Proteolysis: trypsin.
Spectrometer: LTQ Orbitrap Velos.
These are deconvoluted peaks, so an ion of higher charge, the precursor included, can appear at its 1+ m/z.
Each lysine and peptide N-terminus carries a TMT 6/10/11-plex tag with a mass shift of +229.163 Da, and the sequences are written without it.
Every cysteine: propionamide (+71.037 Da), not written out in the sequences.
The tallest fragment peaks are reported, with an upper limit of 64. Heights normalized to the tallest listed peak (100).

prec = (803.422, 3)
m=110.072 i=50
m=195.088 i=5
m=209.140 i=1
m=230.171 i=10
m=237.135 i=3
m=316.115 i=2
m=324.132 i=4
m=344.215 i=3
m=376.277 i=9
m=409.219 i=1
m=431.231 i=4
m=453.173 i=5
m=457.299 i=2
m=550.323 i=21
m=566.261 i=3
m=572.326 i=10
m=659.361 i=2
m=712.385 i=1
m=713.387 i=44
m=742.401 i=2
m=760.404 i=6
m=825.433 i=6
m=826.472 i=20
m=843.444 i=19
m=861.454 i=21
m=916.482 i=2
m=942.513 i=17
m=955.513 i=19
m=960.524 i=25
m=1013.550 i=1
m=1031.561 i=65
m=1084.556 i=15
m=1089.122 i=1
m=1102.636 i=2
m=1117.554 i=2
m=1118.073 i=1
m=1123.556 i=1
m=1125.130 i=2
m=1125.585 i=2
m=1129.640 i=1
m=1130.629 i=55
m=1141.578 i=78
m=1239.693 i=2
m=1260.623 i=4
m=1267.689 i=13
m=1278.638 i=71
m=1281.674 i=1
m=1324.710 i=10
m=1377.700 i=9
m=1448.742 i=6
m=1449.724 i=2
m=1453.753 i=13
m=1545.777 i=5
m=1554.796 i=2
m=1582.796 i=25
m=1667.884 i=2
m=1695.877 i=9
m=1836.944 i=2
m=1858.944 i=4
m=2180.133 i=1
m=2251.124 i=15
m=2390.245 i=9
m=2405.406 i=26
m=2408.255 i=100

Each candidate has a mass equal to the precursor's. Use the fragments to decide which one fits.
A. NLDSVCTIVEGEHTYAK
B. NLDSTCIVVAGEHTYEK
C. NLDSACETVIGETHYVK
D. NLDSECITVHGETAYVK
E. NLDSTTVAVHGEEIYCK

E fits best.

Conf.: 0.99
Ions assigned: y1 (376.277) | y2 (550.323) | y3 (713.387) | y4 (826.472) | y5 (955.513) | y6 (1084.556) | y7 (1141.578) | y8 (1278.638) | y9 (1377.700) | y10 (1448.742) | y14 (1836.944) | b1 (344.215) | b2 (457.299) | b3 (572.326) | b4 (659.361) | b5 (760.404) | b6 (861.454) | b7 (960.524) | b8 (1031.561) | b9 (1130.629) | b10 (1267.689) | b11 (1324.710) | b12 (1453.753) | b13 (1582.796) | b14 (1695.877) | b15 (1858.944) | y8-H2O (1260.623) | b5-H2O (742.401) | b6-H2O (843.444) | b7-H2O (942.513) | b8-H2O (1013.550) | a9 (1102.636) | a10 (1239.693) | a13 (1554.796) | a14 (1667.884) | prec (2408.255) | int. HG (195.088) | int. VH-CO (209.140) | int. VH (237.135) | int. GEE (316.115) | int. HGE (324.132) | int. HGEE (453.173) | imm. H (110.072) | tag ion (230.171)